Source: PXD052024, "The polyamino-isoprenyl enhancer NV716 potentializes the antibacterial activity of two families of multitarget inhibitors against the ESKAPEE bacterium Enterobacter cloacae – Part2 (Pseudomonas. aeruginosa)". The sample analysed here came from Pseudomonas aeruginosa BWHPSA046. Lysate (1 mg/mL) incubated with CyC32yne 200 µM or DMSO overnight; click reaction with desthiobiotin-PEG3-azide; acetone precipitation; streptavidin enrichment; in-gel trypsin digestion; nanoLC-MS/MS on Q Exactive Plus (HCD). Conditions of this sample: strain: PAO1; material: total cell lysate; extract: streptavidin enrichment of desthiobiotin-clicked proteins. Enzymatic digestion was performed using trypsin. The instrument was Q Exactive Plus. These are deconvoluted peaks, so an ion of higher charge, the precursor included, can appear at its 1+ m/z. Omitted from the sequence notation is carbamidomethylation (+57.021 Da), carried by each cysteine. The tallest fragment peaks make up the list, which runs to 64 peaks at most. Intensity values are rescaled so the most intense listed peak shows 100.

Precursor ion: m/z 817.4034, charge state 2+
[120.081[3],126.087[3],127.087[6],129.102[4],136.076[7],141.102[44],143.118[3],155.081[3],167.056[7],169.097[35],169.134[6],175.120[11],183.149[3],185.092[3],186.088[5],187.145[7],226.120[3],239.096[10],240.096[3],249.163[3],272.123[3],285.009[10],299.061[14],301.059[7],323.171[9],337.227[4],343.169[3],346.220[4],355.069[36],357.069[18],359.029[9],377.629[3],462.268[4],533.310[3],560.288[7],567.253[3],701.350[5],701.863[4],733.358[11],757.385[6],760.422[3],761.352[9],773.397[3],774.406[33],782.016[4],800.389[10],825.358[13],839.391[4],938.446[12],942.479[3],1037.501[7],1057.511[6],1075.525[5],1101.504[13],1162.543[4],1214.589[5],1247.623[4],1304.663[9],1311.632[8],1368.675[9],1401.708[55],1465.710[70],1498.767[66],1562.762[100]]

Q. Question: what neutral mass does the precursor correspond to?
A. 1632.792 Da, i.e. (m/z − 1.00728) × 2.

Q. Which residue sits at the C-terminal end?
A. Arginine (R).

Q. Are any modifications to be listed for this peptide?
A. Yes, oxidation on M15.

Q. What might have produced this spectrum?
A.
- APPGPIYLGNSGTSM(+15.99)R: 99%

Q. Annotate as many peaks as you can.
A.
ion	m/z
int(PG-CO)	127.087
Y immonium	136.076
a2	141.102
int(PG)	155.081
b2	169.097
y1	175.120
b4	323.171
b6	533.310
y5	567.253
y14++	733.358
y8-CH4SO	761.352
y8	825.358
y9	938.446
y10-CH4SO	1037.501
y10	1101.504
y11	1214.589
y13-CH4SO	1304.663
y12	1311.632
y13	1368.675
y14-CH4SO	1401.708
y14	1465.710
y15-CH4SO	1498.767
y15	1562.762